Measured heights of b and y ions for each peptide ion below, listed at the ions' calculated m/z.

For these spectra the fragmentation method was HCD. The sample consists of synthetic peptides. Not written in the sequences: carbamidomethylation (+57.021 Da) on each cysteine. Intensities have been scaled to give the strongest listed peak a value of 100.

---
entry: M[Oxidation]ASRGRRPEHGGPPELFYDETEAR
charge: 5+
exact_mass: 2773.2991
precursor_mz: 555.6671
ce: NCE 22
MZ: [175.12, 246.16, 303.15, 360.66, 375.20, 436.88, 442.19, 469.23, 476.25, 515.73, 544.60, 572.27, 582.29, 605.29, 626.31, 631.32, 675.34, 685.67, 720.32, 724.01, 733.84, 767.03, 816.39, 872.94, 883.38, 1030.45]
i: [1, 3, 1, 1, 5, 2, 13, 1, 13, 6, 47, 1, 100, 11, 2, 75, 1, 7, 27, 5, 2, 2, 1, 3, 17, 3]
label: ["y1", "y2", "y5(2+)", "y6(2+)", "y3", "b12(3+)", "y7(2+)", "b13(3+)", "y4", "y8(2+)", "b15(3+)", "y9(2+)", "b16(3+)", "y5", "b11(2+)", "b17(3+)", "b6", "b18(3+)", "y6", "b19(3+)", "y12(2+)", "b20(3+)", "b15(2+)", "b16(2+)", "y7", "y8"]

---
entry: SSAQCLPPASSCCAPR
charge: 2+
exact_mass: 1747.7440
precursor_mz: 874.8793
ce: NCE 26
MZ: [175.07, 175.12, 246.11, 272.17, 343.21, 374.17, 503.22, 534.20, 551.74, 608.28, 647.28, 663.27, 688.30, 744.33, 750.30, 752.33, 837.33, 841.39, 908.37, 912.42, 999.46, 1005.42, 1102.48, 1215.56, 1375.59, 1477.59]
i: [1, 1, 1, 2, 1, 3, 1, 6, 16, 1, 10, 1, 1, 1, 2, 1, 3, 1, 1, 1, 1, 9, 100, 8, 5, 1]
label: ["b2", "y1", "b3", "y2", "y3", "b4", "y9(2+)", "b5", "y10(2+)", "y11(2+)", "b6", "y5", "y12(2+)", "b7", "y6", "y13(2+)", "y7", "b8", "y8", "b9", "b10", "y9", "y10", "y11", "y12", "b14"]

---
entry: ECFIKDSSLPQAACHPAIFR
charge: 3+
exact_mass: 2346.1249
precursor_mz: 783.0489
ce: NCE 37
MZ: [175.12, 290.08, 322.19, 370.71, 437.15, 450.73, 506.31, 521.77, 550.23, 603.36, 634.32, 740.42, 793.35, 835.41, 900.45, 971.49, 1042.53, 1080.50, 1170.58, 1267.64]
i: [31, 47, 7, 5, 33, 5, 5, 8, 7, 100, 28, 34, 8, 7, 40, 45, 45, 8, 16, 67]
label: ["y1", "b2", "y2", "y6(2+)", "b3", "y7(2+)", "y4", "y9(2+)", "b4", "y5", "y11(2+)", "y6", "b6", "y15(2+)", "y7", "y8", "y9", "b9", "y10", "y11"]

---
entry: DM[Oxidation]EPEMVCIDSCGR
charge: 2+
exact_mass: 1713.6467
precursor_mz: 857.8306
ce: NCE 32
MZ: [175.12, 232.14, 263.07, 392.11, 392.17, 479.20, 489.16, 594.23, 618.21, 662.28, 707.31, 749.25, 848.32, 867.34, 966.41, 1097.45, 1226.50, 1323.55, 1452.59]
i: [10, 6, 59, 23, 7, 47, 2, 30, 6, 26, 21, 4, 4, 95, 53, 35, 17, 100, 14]
label: ["y1", "y2", "b2", "b3", "y3", "y4", "b4", "y5", "b5", "y11(2+)", "y6", "b6", "b7", "y7", "y8", "y9", "y10", "y11", "y12"]